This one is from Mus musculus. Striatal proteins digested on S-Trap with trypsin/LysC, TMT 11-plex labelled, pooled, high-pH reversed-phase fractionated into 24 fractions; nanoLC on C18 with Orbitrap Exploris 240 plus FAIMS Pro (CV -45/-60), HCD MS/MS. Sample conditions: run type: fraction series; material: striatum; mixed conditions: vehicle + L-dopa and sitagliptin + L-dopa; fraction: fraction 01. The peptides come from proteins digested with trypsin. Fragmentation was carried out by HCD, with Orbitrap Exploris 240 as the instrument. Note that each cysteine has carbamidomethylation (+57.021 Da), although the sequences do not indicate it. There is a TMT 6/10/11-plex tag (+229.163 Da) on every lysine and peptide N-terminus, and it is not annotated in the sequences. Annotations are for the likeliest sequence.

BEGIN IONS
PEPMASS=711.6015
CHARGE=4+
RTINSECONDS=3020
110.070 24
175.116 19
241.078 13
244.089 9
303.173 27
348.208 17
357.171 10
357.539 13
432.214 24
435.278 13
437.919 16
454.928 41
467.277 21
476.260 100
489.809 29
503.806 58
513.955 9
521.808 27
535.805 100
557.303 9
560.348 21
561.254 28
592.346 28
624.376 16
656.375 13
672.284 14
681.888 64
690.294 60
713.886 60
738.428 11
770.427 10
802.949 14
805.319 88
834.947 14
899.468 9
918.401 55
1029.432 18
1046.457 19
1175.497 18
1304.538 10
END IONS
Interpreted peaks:
175.116	y1
303.173	y3
432.214	y4
561.254	y5
690.294	y6
805.319	y7
918.401	y8
1046.457	y9
1175.497	y10
1304.538	y11
467.277	b4^2
535.805	b5^2
357.539	b5^3
592.346	b6^2
656.375	b7^2
437.919	b7^3
713.886	b8^2
476.260	b8^3
770.427	b9^2
513.955	b9^3
834.947	b10^2
899.468	b11^2
672.284	y6-18
1029.432	y9-17
244.089	int. QD
357.171	int. IQD
110.070	imm H
Proposed peptides: {"KM(ox)QAHIQDLEEQLDEEEGAR": "99%"}
Modifications: oxidation on M2; Elemental formula: C113[13C]8H197N31[15N]2O43S; Precursor error: -14.2 ppm; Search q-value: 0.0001; From protein: Myosin-10 (Myh10, Q61879); Measured neutral mass: 2842.377 Da; Residues whose order the peaks leave open: K1-A4, G18-A19